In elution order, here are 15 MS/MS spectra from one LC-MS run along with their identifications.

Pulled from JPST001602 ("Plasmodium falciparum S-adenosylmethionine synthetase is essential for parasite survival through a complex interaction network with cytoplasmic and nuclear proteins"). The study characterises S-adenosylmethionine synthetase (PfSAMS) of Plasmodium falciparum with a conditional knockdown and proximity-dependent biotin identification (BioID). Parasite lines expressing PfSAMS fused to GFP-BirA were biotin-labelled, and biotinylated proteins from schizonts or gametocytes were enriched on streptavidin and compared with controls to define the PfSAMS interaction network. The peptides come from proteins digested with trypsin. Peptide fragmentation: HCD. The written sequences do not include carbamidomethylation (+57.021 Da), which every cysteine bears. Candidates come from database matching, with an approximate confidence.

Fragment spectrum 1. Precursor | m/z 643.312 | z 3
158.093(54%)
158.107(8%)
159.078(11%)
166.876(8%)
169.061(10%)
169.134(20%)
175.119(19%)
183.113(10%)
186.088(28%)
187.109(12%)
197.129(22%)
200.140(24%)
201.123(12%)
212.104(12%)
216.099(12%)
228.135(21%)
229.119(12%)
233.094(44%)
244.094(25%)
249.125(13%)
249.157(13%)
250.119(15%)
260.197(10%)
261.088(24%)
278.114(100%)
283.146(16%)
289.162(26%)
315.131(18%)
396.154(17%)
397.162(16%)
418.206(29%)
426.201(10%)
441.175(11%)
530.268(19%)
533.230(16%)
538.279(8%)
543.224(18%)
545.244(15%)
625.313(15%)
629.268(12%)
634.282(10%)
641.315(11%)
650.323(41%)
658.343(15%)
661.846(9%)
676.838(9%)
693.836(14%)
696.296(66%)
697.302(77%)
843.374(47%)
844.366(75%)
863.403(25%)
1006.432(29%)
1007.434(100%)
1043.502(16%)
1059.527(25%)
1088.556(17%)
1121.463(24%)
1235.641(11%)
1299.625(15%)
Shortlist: {"NAENISPNTTDLIM[+15.9949]NHK": "90%"}
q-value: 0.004
Fragment assignments: 158.093 -> a2, 650.323 -> y11++, 186.088 -> b2, 863.403 -> y15-NH3++, 315.131 -> b3, 1088.556 -> y9, 1299.625 -> y11, 545.244 -> y4, 658.343 -> y5, 693.836 -> y12++, 1235.641 -> y11-CH4SO, 641.315 -> y5-NH3, 169.061 -> b2-NH3
Looks chimeric with: YNYFYDENR, 2+, precursor 642.27. Ions: 175.119 -> y1, 278.114 -> b2, 289.162 -> y2, 418.206 -> y3, 441.175 -> b3, 533.230 -> y4, 696.296 -> y5, 1006.432 -> y7

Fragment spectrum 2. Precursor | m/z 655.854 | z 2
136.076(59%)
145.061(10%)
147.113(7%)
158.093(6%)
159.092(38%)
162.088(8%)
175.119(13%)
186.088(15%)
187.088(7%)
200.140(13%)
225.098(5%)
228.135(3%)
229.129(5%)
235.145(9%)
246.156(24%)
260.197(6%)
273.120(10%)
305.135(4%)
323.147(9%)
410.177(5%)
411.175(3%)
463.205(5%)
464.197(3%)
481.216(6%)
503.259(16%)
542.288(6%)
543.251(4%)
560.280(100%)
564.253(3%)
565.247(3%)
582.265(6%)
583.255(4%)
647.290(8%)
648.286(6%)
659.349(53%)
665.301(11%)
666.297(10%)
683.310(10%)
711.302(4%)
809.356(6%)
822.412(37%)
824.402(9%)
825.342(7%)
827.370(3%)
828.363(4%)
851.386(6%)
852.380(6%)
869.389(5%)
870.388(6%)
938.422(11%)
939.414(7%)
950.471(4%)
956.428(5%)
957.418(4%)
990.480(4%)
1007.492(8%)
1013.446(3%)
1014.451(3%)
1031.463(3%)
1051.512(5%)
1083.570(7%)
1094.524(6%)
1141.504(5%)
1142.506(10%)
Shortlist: {"NISHEDEIILK": "90%"}
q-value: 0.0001
Fragment assignments: 200.140 -> a2, 938.422 -> b8, 147.113 -> y1, 825.342 -> b7, 1083.570 -> y9, 260.197 -> y2, 542.288 -> y9++, 1051.512 -> b9, 228.135 -> b2
Looks chimeric with: NAHSATTWSGQYVGGAEAR, 3+, precursor 654.98. Ions: 175.119 -> y1, 186.088 -> b2, 246.156 -> y2, 323.147 -> b3, 410.177 -> b4, 481.216 -> b5, 503.259 -> y5, 560.280 -> y6, 582.265 -> b6, 659.349 -> y7, 683.310 -> b7, 822.412 -> y8, 869.389 -> b8, 950.471 -> y9, 956.428 -> b9, 1007.492 -> y10, 1013.446 -> b10, 1094.524 -> y11, 1141.504 -> b11

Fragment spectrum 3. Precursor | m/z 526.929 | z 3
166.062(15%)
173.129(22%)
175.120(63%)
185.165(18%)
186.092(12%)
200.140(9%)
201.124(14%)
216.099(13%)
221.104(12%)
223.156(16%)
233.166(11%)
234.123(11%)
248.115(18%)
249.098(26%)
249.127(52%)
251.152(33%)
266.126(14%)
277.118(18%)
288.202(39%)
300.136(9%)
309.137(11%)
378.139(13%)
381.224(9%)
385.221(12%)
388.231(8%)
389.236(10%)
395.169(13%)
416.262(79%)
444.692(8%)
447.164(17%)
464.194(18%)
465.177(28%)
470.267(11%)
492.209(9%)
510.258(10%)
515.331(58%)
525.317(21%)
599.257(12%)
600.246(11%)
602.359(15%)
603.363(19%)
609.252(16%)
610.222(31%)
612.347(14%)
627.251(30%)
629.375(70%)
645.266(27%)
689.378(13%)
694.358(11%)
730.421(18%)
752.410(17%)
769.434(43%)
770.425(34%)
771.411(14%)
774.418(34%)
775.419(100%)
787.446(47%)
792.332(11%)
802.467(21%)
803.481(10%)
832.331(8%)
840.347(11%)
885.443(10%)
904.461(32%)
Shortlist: {"QHESYFGTNVQLR": "99%"}
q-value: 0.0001
Fragment assignments: 416.262 -> y3, 629.375 -> y5, 175.120 -> y1, 515.331 -> y4, 787.446 -> y7, 769.434 -> y7-H2O, 288.202 -> y2, 770.425 -> y7-NH3, 627.251 -> b5-H2O, 465.177 -> b4-NH3, 645.266 -> b5, 249.098 -> b2-NH3, 248.115 -> b2-H2O, 464.194 -> b4-H2O, 730.421 -> y6, 612.347 -> y5-NH3, 266.126 -> b2, 395.169 -> b3, 378.139 -> b3-NH3, 216.099 -> int(TN), 385.221 -> y7-H2O++, 792.332 -> b6, 832.331 -> b7-NH3

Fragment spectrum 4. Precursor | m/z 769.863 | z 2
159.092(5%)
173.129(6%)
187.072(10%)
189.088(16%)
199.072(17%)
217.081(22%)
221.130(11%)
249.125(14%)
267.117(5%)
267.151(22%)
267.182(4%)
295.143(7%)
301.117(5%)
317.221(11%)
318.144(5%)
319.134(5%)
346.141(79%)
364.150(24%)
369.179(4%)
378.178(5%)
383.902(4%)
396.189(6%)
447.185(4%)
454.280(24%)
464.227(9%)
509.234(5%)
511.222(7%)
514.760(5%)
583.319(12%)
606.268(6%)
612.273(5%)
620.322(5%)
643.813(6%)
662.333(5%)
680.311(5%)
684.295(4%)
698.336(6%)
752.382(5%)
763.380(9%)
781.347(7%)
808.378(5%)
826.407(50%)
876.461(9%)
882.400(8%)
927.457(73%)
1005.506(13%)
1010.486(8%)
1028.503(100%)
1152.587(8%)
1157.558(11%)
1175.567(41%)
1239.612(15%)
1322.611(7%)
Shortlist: {"DTFFTTGADEHGLK": "99%"}
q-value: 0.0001
Fragment assignments: 1028.503 -> y10, 346.141 -> b3-H2O, 927.457 -> y9, 826.407 -> y8, 1175.567 -> y11, 364.150 -> b3, 454.280 -> y4, 217.081 -> b2, 267.151 -> int(FF-CO), 199.072 -> b2-H2O, 189.088 -> a2, 249.125 -> int(TF), 583.319 -> y5, 317.221 -> y3, 221.130 -> int(TF-CO), 1157.558 -> y11-H2O, 187.072 -> int(AD), 464.227 -> y9++, 1010.486 -> y10-H2O, 295.143 -> int(FF), 511.222 -> b4, 698.336 -> y6, 396.189 -> int(TFF), 612.273 -> b5, 514.760 -> y10++

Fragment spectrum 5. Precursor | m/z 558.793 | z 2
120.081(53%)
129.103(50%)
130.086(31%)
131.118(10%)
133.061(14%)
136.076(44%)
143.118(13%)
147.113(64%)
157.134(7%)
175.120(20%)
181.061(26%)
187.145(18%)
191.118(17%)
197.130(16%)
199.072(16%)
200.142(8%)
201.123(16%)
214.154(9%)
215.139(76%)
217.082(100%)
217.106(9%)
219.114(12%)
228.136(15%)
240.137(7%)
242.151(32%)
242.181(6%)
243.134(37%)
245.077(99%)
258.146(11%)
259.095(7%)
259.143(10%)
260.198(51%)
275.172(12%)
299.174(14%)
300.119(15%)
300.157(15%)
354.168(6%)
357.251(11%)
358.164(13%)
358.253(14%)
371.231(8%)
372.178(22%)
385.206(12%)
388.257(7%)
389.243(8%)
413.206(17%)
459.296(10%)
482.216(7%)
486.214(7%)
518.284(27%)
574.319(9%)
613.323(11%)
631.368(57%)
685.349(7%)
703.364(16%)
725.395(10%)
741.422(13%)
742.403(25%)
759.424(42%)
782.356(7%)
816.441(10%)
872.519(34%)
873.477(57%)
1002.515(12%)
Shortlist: {"DELQIEEIK": "99%"}
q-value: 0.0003
Fragment assignments: 217.082 -> a2, 245.077 -> b2, 147.113 -> y1, 631.368 -> y5, 260.198 -> y2, 129.103 -> y1-H2O, 759.424 -> y6, 872.519 -> y7, 242.151 -> int(LQ), 130.086 -> y1-NH3, 518.284 -> y4, 742.403 -> y6-NH3, 372.178 -> int(IEE), 358.164 -> b3, 741.422 -> y6-H2O, 214.154 -> int(LQ-CO), 371.231 -> y3-H2O, 389.243 -> y3, 259.095 -> int(EE), 486.214 -> b4, 354.168 -> int(IEE-H2O)
Looks chimeric with: LEGLEDALQK, 2+, precursor 558.30. Ions: 243.134 -> b2, 275.172 -> y2, 300.157 -> b3, 388.257 -> y3, 459.296 -> y4, 574.319 -> y5, 703.364 -> y6, 1002.515 -> y9

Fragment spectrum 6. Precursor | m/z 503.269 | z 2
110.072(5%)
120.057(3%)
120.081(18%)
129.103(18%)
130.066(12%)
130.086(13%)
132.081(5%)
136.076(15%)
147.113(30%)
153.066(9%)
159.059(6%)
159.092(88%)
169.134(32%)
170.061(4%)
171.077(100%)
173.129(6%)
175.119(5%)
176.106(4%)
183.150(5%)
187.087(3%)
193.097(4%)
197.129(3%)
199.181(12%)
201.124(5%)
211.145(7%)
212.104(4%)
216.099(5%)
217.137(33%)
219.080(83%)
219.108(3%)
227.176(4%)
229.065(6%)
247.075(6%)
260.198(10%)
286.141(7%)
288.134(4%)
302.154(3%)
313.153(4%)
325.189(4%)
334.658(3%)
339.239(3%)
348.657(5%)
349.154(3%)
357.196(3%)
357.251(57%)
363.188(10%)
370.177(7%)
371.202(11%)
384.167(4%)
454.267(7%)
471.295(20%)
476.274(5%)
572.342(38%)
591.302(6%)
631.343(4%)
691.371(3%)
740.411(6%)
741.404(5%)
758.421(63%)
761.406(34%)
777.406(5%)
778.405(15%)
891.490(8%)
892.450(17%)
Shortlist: {"IMGLDITDK": "99%"}
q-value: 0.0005
Fragment assignments: 761.406 -> y7, 217.137 -> a2, 147.113 -> y1, 129.103 -> y1-H2O, 892.450 -> y8, 130.086 -> y1-NH3, 363.188 -> y3, 591.302 -> y5, 476.274 -> y4, 302.154 -> b3

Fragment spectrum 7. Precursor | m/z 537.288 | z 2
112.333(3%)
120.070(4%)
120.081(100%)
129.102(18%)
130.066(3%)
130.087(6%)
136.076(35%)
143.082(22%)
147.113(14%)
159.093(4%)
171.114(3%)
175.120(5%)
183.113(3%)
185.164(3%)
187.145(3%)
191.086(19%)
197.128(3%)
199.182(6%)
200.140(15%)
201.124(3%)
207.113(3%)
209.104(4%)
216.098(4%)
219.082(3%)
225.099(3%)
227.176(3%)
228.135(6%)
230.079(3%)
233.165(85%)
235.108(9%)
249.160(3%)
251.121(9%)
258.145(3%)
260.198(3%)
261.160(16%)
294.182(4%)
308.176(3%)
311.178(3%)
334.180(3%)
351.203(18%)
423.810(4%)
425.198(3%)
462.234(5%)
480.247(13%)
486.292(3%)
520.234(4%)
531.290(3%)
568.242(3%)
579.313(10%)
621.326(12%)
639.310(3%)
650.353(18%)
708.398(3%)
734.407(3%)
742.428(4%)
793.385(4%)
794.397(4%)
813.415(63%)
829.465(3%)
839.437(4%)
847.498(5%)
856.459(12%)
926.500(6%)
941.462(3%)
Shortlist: {"FIYAVEGFK": "99%"}
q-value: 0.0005
Fragment assignments: 120.081 -> F immonium, 233.165 -> a2, 813.415 -> y7, 136.076 -> Y immonium, 351.203 -> y3, 650.353 -> y6, 129.102 -> y1-H2O, 261.160 -> b2, 147.113 -> y1, 480.247 -> y4, 579.313 -> y5, 235.108 -> int(YA), 926.500 -> y8, 130.087 -> y1-NH3, 462.234 -> y4-H2O, 294.182 -> y2, 334.180 -> y3-NH3, 171.114 -> int(AV), 207.113 -> int(YA-CO)

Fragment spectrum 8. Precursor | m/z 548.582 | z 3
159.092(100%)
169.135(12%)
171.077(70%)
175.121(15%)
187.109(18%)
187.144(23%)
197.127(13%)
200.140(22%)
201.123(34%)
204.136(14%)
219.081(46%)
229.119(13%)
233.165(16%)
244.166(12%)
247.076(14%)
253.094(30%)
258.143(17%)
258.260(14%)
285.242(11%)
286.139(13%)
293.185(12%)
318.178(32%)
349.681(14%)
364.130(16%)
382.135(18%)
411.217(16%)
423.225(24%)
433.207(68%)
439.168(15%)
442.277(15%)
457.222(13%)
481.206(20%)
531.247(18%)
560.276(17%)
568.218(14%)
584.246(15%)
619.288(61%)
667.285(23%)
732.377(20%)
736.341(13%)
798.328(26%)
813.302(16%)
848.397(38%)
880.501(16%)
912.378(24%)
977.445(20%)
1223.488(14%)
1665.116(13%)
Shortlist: {"VEDHWMNLWDNGK": "99%"}
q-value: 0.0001
Fragment assignments: 159.092 -> W immonium, 433.207 -> y4, 619.288 -> y5, 201.123 -> a2, 318.178 -> y3, 253.094 -> int(DH), 798.328 -> b6, 912.378 -> b7, 667.285 -> b5, 481.206 -> b4, 732.377 -> y6, 977.445 -> y8, 382.135 -> int(EDH), 187.109 -> y2-NH3, 364.130 -> int(EDH-H2O), 568.218 -> int(EDHW), 204.136 -> y2, 229.119 -> b2

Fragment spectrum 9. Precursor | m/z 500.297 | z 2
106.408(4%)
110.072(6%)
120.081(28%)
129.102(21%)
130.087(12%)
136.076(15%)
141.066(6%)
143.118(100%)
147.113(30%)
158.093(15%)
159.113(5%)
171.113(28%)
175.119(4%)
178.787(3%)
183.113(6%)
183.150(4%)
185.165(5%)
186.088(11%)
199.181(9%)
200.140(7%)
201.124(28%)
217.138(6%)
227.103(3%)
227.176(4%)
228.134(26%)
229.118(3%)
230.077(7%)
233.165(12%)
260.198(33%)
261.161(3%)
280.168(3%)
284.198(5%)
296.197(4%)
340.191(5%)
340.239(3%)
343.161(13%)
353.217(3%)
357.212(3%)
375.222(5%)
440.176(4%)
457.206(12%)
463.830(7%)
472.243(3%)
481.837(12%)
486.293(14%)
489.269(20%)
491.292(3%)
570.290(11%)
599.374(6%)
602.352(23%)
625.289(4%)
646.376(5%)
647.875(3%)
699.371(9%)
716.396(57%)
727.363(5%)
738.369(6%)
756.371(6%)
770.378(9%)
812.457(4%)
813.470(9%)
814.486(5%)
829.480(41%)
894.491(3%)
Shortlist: {"GLLNLNDIK": "99%"}
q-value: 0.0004
Fragment assignments: 143.118 -> a2, 716.396 -> y6, 829.480 -> y7, 260.198 -> y2, 147.113 -> y1, 201.124 -> int(DI-CO), 171.113 -> b2, 228.134 -> int(LN), 602.352 -> y5, 129.102 -> y1-H2O, 489.269 -> y4, 343.161 -> int(LND), 457.206 -> int(NLND), 130.087 -> y1-NH3, 199.181 -> int(LL-CO), 699.371 -> y6-NH3, 230.077 -> int(ND), 200.140 -> int(LN-CO), 375.222 -> y3, 284.198 -> b3, 812.457 -> y7-NH3, 227.176 -> int(LL), 229.118 -> int(DI), 472.243 -> y4-NH3, 357.212 -> y3-H2O, 491.292 -> precursor-H2O++

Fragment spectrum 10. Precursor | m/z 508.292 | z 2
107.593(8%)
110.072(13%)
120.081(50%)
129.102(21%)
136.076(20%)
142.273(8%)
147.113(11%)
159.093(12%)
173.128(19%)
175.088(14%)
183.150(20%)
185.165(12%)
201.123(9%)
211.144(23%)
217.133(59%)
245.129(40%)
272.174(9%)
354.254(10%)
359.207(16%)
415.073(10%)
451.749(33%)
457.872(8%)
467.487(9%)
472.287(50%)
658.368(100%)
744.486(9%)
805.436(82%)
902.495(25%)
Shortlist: {"LPFWLSPR": "99%"}
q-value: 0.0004
Fragment assignments: 658.368 -> y5, 805.436 -> y6, 217.133 -> int(PF-CO), 120.081 -> F immonium, 472.287 -> y4, 245.129 -> int(PF), 451.749 -> y7++, 902.495 -> y7, 211.144 -> b2, 183.150 -> a2, 173.128 -> int(LS-CO), 359.207 -> y3, 159.093 -> W immonium, 272.174 -> y2, 201.123 -> int(LS)

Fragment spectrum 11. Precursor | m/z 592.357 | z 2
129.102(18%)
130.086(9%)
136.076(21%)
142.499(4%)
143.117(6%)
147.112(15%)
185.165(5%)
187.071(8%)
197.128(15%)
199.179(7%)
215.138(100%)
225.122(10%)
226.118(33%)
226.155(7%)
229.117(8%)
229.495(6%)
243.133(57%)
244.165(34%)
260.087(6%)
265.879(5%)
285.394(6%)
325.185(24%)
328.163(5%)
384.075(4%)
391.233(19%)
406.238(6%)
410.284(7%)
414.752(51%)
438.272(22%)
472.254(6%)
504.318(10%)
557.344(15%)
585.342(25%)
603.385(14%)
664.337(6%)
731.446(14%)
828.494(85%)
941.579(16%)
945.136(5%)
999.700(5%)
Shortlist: {"EILPQVLFPK": "99%"}
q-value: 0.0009
Fragment assignments: 215.138 -> a2, 828.494 -> y7, 243.133 -> b2, 414.752 -> y7++, 244.165 -> y2, 226.118 -> int(PQ), 585.342 -> int(PQVLF), 325.185 -> int(PQV), 438.272 -> int(LPQV), 391.233 -> y3, 129.102 -> y1-H2O, 941.579 -> y8, 147.112 -> y1, 603.385 -> y5, 731.446 -> y6, 225.122 -> b2-H2O, 504.318 -> y4, 130.086 -> y1-NH3, 226.155 -> y2-H2O, 406.238 -> y7-NH3++

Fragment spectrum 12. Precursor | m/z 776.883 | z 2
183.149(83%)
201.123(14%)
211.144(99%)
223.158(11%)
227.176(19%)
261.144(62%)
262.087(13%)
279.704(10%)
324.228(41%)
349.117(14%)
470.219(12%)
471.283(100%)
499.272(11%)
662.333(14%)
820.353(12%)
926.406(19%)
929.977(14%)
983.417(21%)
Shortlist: {"TCSIGTEAYVPLLE": "90%"}
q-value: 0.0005
Fragment assignments: 471.283 -> y4, 261.144 -> y2, 324.228 -> int(PLL), 983.417 -> b9, 349.117 -> b3, 262.087 -> b2, 820.353 -> b8

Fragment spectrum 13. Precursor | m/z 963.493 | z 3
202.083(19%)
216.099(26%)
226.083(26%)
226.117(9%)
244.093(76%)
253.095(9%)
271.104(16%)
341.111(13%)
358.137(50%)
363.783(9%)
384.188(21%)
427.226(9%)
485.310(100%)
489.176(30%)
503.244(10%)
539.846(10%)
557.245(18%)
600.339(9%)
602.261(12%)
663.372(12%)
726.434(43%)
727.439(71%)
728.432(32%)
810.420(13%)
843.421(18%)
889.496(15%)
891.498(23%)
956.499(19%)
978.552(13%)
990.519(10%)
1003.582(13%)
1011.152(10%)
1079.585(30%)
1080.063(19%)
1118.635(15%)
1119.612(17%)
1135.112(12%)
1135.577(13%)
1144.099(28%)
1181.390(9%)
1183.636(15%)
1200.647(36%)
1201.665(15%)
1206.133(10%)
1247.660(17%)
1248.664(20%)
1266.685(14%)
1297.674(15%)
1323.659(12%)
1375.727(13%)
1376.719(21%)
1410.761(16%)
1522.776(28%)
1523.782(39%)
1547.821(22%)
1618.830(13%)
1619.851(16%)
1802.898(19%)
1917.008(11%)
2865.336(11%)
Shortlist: {"NENMLENAQLIAHLNNIIENDPQLK": "99%"}
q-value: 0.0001
Fragment assignments: 485.310 -> y4, 244.093 -> b2, 358.137 -> b3, 1200.647 -> y21++, 1079.585 -> y19++, 489.176 -> b4, 1144.099 -> y20++, 216.099 -> a2, 226.083 -> b2-H2O, 1547.821 -> y13, 956.499 -> y8, 843.421 -> y7, 1410.761 -> y12, 1183.636 -> y10, 1297.674 -> y11, 341.111 -> b3-NH3, 602.261 -> b5, 1135.112 -> y20-H2O++, 226.117 -> int(PQ), 600.339 -> y5

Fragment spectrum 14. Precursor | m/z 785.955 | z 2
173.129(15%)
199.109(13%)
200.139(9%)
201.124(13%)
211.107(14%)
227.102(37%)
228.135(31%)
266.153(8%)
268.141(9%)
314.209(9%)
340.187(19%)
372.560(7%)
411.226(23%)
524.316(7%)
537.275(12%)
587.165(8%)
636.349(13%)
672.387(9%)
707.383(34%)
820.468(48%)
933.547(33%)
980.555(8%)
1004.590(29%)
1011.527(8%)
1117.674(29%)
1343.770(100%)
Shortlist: {"VQPELAILAVNTFR": "99%"}
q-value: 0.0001
Fragment assignments: 1343.770 -> y12, 820.468 -> y7, 227.102 -> int(PE), 707.383 -> y6, 933.547 -> y8, 228.135 -> b2, 1004.590 -> y9, 1117.674 -> y10, 411.226 -> int(PELA), 340.187 -> int(PEL), 211.107 -> b2-NH3, 199.109 -> int(PE-CO), 636.349 -> y5, 537.275 -> y4, 672.387 -> y12++, 200.139 -> a2

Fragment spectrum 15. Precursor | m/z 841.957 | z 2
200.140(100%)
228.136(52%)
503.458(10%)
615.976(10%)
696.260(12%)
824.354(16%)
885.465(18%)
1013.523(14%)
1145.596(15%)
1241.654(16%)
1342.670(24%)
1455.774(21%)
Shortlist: {"NIITDIQYIADYIK": "90%"}
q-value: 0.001
Fragment assignments: 200.140 -> a2, 228.136 -> b2, 1342.670 -> y11, 1455.774 -> y12, 885.465 -> y7, 1241.654 -> y10, 1013.523 -> y8